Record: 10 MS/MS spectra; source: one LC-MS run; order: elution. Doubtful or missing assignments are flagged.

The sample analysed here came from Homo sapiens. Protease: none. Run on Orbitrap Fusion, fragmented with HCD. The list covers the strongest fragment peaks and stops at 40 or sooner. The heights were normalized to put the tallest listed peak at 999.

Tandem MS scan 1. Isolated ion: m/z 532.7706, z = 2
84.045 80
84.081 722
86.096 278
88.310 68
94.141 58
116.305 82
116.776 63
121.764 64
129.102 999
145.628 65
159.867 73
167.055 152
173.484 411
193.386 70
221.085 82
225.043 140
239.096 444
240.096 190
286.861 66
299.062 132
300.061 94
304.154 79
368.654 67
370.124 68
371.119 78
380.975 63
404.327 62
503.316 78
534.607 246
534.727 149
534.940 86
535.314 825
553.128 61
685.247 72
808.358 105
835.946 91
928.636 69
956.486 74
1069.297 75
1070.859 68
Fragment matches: nothing assigned
Best candidate: no confident match

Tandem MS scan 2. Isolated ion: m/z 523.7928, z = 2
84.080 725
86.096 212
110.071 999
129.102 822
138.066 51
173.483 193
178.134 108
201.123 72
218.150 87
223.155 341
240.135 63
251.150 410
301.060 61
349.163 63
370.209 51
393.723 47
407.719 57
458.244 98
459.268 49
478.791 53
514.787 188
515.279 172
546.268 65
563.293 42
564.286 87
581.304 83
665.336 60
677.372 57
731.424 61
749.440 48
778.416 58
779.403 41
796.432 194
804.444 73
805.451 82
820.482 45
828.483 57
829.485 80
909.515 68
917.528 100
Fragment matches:
  84.080 K-17 immonium
  86.096 L/I immonium
  110.071 H immonium
  201.123 internal-LS
  223.155 a2
  251.150 b2
  349.163 internal-PNH
  370.209 y3
  407.719 b7^2+
  458.244 b8^2+
  514.787 p-18^2+
  515.279 p-17^2+
  563.293 y5-18
  581.304 y5
  677.372 b6
  778.416 y7-18
  779.403 y7-17
  796.432 y7
  909.515 y8
Best candidate: HLSKPNHTL
Chance of being right: 95%
Alternative assignments: nothing close
Organism: Homo sapiens | Order taken from the database: S3-K4, P5-N6

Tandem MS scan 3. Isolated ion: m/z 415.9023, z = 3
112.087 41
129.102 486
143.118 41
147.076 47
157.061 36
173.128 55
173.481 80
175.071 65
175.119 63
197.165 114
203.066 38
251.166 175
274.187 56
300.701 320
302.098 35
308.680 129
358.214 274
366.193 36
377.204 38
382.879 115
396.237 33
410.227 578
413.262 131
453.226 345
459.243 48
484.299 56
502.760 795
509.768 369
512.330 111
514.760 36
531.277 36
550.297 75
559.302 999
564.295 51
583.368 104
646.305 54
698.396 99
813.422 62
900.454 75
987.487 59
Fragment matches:
  112.087 R-17 immonium
  147.076 internal-SS-28
  157.061 internal-SS-18
  175.071 internal-SS
  203.066 internal-SD
  274.187 y2
  300.701 y5^2+
  302.098 internal-DDA
  358.214 y6^2+
  410.227 p-17^3+
  413.262 y3-17
  459.243 y8^2+
  502.760 y9^2+
  512.330 y4-17
  531.277 b5
  550.297 y10-18^2+
  559.302 y10^2+
  583.368 y5-17
  646.305 b6
  698.396 y6-17
  813.422 y7-17
  900.454 y8-17
  987.487 y9-17
Best candidate: KLSSDDAVRRV
Chance of being right: 99%
Alternative assignments: nothing close
Organism: Homo sapiens | Order taken from the database: S4-D5, A7-R9, R10-V11

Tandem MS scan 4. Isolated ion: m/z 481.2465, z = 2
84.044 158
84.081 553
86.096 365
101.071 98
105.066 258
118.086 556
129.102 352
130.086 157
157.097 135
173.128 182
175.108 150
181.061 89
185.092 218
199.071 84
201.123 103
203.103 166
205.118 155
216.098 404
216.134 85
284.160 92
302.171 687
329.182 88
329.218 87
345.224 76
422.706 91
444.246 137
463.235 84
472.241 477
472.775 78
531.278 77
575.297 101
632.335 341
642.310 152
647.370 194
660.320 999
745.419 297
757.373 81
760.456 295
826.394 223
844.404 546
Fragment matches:
  84.044 E-18 immonium
  84.081 K-17 immonium
  86.096 L/I immonium
  118.086 y1
  157.097 internal-PS-28
  173.128 internal-SL-28
  185.092 internal-PS
  201.123 internal-SL
  205.118 y2
  216.134 b2
  284.160 y3-18
  302.171 y3
  329.218 b3
  422.706 b8^2+
  444.246 b4
  472.241 p-18^2+
  531.278 b5
  642.310 b6-18
  660.320 b6
  757.373 b7
  826.394 b8-18
  844.404 b8
Best candidate: KSLDSEPSV
Chance of being right: 98%
Alternative assignments: nothing close
Organism: Homo sapiens | Order taken from the database: K1-S2

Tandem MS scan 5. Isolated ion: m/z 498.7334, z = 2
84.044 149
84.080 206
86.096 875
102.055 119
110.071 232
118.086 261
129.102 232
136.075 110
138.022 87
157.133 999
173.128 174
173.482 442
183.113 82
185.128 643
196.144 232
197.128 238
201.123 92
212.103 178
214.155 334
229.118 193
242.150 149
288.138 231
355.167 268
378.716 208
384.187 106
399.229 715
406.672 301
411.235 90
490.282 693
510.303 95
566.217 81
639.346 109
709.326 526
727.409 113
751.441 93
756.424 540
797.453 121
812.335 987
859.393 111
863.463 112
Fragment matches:
  84.044 E-18 immonium
  86.096 L/I immonium
  102.055 E immonium
  110.071 H immonium
  118.086 y1
  157.133 a2
  185.128 b2
  212.103 internal-PN
  229.118 y2-18
  288.138 b3
  355.167 y6^2+
  384.187 y3
  406.672 y7^2+
  709.326 y6
  812.335 y7
Best candidate: AICPNNHEV
Chance of being right: 85%
Alternative assignments: nothing close
Organism: Homo sapiens | Order taken from the database: A1-I2, P4-N6, H7-E8

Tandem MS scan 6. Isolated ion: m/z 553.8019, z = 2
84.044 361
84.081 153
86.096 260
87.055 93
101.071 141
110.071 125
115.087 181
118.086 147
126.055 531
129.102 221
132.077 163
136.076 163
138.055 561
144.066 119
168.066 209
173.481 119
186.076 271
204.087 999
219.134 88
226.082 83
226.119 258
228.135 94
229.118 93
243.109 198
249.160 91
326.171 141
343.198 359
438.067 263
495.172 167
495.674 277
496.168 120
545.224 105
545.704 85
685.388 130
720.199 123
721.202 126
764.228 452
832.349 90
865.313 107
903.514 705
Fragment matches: nothing assigned
Best candidate: unidentified

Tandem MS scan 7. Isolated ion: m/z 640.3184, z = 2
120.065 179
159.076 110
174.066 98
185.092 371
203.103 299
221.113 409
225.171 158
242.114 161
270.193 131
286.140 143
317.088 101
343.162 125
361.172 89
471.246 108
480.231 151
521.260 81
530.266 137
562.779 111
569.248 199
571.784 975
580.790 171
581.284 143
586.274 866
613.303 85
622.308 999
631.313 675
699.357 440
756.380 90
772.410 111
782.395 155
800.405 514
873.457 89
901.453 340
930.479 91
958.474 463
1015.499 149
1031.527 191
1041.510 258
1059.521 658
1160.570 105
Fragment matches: nothing assigned
Best candidate: unidentified

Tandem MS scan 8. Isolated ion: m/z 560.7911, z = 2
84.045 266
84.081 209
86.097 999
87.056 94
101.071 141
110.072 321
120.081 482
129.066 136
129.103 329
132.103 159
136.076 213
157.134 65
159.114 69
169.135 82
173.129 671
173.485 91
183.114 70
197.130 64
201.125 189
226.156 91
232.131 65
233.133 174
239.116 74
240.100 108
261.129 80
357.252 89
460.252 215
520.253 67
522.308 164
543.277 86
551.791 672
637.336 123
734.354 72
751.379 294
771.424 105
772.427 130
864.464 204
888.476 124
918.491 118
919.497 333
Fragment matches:
  84.045 Q-17 immonium
  86.097 L/I immonium
  87.056 N immonium
  101.071 a1
  120.081 F immonium
  132.103 y1
  239.116 b2-18
  240.100 b2-17
  522.308 y4
  551.791 p-18^2+
  637.336 y5
  734.354 y6-17
  751.379 y6
  864.464 y7
Best candidate: QQINDSFRL
Chance of being right: 98%
Alternative assignments: nothing close
Organism: Homo sapiens | Order taken from the database: S6-R8

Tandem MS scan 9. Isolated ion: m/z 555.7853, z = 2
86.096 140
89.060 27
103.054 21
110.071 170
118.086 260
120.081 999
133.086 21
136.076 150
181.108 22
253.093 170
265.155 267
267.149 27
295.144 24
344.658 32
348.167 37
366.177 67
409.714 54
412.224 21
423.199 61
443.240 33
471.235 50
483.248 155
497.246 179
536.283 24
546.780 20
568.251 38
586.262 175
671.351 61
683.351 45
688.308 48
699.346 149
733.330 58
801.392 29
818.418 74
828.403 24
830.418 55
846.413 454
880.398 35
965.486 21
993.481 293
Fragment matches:
  86.096 L/I immonium
  110.071 H immonium
  118.086 y1
  120.081 F immonium
  136.076 Y immonium
  253.093 internal-HD
  265.155 y2
  267.149 internal-FF-28
  295.144 internal-FF
  366.177 internal-IHD
  412.224 y3
  423.199 internal-GIHD
  443.240 a4
  471.235 b4
  497.246 b8^2+
  546.780 p-18^2+
  568.251 b5-18
  586.262 b5
  671.351 a6
  699.346 b6
  818.418 a7
  828.403 b7-18
  846.413 b7
  965.486 a8
  993.481 b8
Best candidate: YGIHDIFFV
Chance of being right: 90%
Alternative assignments: nothing close
Organism: Homo sapiens | Order taken from the database: Y1-H4

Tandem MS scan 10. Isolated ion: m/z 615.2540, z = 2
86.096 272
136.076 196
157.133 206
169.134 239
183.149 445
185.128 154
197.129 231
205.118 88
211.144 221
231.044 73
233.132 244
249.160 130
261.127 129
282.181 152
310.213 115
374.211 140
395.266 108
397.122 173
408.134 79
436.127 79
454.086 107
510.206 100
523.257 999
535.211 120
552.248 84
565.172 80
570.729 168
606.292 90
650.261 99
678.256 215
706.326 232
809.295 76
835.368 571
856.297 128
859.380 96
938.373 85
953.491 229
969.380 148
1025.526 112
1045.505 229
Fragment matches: nothing assigned
Best candidate: none found